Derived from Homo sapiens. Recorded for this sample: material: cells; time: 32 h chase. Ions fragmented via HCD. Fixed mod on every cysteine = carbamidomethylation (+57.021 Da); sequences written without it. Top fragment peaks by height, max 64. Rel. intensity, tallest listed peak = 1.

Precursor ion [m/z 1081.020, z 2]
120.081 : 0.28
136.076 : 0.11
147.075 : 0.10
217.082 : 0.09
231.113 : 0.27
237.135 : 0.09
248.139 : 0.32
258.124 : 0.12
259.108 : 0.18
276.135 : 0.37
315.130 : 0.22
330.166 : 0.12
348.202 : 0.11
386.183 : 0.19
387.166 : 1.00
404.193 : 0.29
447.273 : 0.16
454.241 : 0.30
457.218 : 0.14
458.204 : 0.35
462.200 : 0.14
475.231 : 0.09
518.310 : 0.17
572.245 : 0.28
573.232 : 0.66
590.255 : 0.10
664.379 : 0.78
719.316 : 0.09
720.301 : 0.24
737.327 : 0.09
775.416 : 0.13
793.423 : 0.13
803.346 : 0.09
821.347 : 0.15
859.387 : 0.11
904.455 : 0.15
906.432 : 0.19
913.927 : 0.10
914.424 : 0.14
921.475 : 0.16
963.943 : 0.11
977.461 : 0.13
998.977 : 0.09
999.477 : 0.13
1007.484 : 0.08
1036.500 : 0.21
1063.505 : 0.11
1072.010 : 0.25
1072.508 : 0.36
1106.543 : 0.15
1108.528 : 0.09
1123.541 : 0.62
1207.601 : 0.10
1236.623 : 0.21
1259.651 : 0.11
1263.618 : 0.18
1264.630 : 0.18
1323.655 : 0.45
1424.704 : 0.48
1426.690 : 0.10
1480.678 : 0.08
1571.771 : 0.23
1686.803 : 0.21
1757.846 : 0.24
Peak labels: 147.075: y1; 454.241: y4; 664.379: y6; 793.423: y7; 921.475: y8; 1036.500: y9; 1123.541: y10; 1236.623: y11; 1323.655: y12; 1424.704: y13; 1571.771: y14; 1686.803: y15; 1757.846: y16; 276.135: b2; 404.193: b3; 475.231: b4; 590.255: b5; 737.327: b6; 775.416: y7-H2O; 904.455: y8-NH3; 258.124: b2-H2O; 259.108: b2-NH3; 386.183: b3-H2O; 387.166: b3-NH3; 457.218: b4-H2O; 458.204: b4-NH3; 572.245: b5-H2O; 573.232: b5-NH3; 719.316: b6-H2O; 720.301: b6-NH3; 821.347: b7-NH3; 913.927: b16-H2O^2; 963.943: b17-NH3^2; 998.977: b18-H2O^2; 248.139: a2; 1072.010: parent-H2O^2; 1072.508: parent-NH3^2; 237.135: int HV; 315.130: int QAD; 348.202: int PLH; 447.273: int PLHV; 462.200: int FQAD; 518.310: int PLHVA; 120.081: Imm-F; 914.424: b16-H2O^2 13C; 999.477: b18-H2O^2 13C
Proposed peptides:
1. QFQADFTSLSDQEPLHVAQ	high
Modified residues: none | Molecular formula: C95H141N25O33 | Intensity explained: 83% | Cleavages seen: 14 of 18 | Protein: Plasminogen activator inhibitor 1 (SERPINE1, P05121) | Residues: 324-342 | Observed mass: 2160.025 Da